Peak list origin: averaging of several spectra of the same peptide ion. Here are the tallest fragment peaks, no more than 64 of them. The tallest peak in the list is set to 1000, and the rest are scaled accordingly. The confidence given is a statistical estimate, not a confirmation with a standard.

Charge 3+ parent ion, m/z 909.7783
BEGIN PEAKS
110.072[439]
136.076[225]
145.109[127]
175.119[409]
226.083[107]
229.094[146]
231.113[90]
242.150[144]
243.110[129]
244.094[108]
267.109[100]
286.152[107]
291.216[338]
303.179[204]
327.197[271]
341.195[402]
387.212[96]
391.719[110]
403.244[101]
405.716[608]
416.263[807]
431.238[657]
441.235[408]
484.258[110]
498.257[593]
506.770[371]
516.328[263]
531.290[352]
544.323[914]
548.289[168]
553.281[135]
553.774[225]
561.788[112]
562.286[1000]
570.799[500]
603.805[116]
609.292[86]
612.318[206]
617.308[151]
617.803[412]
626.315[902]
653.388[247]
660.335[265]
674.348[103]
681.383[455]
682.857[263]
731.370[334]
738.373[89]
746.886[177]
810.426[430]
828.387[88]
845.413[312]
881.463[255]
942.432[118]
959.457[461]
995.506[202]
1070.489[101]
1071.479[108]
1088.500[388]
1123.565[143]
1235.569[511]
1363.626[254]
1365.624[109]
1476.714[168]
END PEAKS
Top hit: (itraq4)-GTQLHEANQQLQFENNAEDLQR - high
Formula: C111[13C]3H179N36[15N]O41; Order not fixed by the main ion series: G1-T2, L20-Q21
Explained peaks: b9++ = 562.286, b4 = 544.323, b10++ = 626.315, y3 = 416.263, b3 = 431.238, b6++ = 405.716, b8++ = 498.257, y10 = 1235.569, y8 = 959.457, b5 = 681.383, immonium H = 110.072, b6 = 810.426, b10-NH3++ = 617.803, y1 = 175.119, b7++ = 441.235, b5++ = 341.195, y9 = 1088.500, y4 = 531.290, y6 = 731.370, y7 = 845.413, y5 = 660.335, b11++ = 682.857, a4 = 516.328, b7 = 881.463, y11 = 1363.626, a5 = 653.388, b9-NH3++ = 553.774, b2 = 303.179, b8 = 995.506, b12++ = 746.886, y12 = 1476.714, b10-H2O++ = 617.308, internal-NN = 229.094, internal-QL = 242.150, b9 = 1123.565, b9-H2O++ = 553.281, internal-NQ = 243.110, tag ion = 145.109, y8-NH3 = 942.432, internal-NQQL = 484.258, y9-NH3 = 1071.479, internal-EN = 244.094, internal-EN-H2O = 226.083, y2-NH3 = 286.152, b11-NH3++ = 674.348, a3 = 403.244, y9-H2O = 1070.489, internal-HE = 267.109, b12-NH3++ = 738.373, y7-NH3 = 828.387

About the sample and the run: Derived from Plasmodium falciparum. Fragmentation mode: HCD.